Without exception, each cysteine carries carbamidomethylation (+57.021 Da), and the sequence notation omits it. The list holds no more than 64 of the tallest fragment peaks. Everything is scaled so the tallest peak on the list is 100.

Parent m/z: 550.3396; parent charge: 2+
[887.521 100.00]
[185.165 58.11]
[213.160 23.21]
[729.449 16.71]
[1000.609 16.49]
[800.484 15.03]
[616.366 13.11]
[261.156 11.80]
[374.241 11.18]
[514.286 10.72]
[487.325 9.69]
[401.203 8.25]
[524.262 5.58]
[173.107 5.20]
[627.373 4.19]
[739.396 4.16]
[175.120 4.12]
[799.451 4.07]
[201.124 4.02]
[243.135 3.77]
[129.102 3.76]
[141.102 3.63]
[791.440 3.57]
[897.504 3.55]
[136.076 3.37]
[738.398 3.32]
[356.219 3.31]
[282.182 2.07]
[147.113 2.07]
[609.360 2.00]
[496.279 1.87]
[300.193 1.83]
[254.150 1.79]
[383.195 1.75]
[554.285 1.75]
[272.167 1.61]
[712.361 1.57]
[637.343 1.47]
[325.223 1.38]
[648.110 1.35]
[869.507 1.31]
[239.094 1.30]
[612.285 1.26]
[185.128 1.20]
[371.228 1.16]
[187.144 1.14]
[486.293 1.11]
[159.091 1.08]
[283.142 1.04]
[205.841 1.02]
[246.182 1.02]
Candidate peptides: {"VLSALELLNK": "99%"}
Modified residues: none
Formula: C50H90N12O15
Mass error: -0.2 ppm
Matched intensity: 79%
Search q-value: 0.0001
Protein: AT-rich interactive domain-containing protein 2 isoform X1 (LOC113499900, A0A7E5W7T4)
Location: 411-420
Protein's organism: Trichoplusia ni
Neutral mass: 1098.665 Da
Fragment matches:
129.102  y1-H2O+
147.113  y1+
185.128  int AL
185.165  a2+
201.124  int LS
213.160  b2+
243.135  int LE
261.156  y2+
282.182  b3-H2O+
300.193  b3+
356.219  y6-H2O++
371.228  b4+
374.241  y3+
401.203  int SALE
487.325  y4+
616.366  y5+
729.449  y6+
800.484  y7+
869.507  y8-H2O+
887.521  y8+
1000.609  y9+

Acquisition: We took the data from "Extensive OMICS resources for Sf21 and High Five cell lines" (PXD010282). Organisms in this study: Spodoptera frugiperda and Trichoplusia ni. Sample conditions: strain: High Five; material: cells; extract: tryptic peptides, high pH reversed-phase prefractionated; method: MaxQuant Andromeda peak list, HCD FTMS. For digestion, trypsin was used. Note that fragments of known charge are reported as if singly charged.